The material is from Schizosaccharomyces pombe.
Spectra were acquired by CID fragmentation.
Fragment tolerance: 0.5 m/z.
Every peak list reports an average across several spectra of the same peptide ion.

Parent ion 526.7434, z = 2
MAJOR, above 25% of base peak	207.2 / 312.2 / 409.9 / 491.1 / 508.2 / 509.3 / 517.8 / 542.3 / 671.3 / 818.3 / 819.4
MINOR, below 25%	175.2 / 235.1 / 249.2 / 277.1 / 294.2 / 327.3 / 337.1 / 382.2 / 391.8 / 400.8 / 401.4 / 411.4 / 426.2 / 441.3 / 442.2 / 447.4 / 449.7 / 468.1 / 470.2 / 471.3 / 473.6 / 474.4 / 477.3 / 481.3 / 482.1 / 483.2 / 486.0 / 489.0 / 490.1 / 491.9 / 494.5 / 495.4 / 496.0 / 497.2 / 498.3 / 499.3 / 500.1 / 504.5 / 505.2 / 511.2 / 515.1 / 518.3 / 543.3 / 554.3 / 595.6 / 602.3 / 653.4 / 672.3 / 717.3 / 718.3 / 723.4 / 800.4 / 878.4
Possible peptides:
* AYFETEHR (0.99)
Bond coverage: 7 of 7
Protein's organism: Schizosaccharomyces pombe
Order not fixed by the main ion series: none
Ion assignments:
* 175.2 = y1
* 312.2 = y2
* 441.3 = y3
* 542.3 = y4
* 671.3 = y5
* 818.3 = y6
* 409.9 = y6++
* 491.1 = y7++
* 235.1 = b2
* 382.2 = b3
* 511.2 = b4
* 878.4 = b7
* 294.2 = y2-H2O
* 653.4 = y5-H2O
* 800.4 = y6-H2O
* 400.8 = y6-H2O++
* 723.4 = b6-H2O
* 207.2 = a2
* 517.8 = precursor-H2O++
* 543.3 = y4 iso1
* 672.3 = y5 iso1
* 819.4 = y6 iso1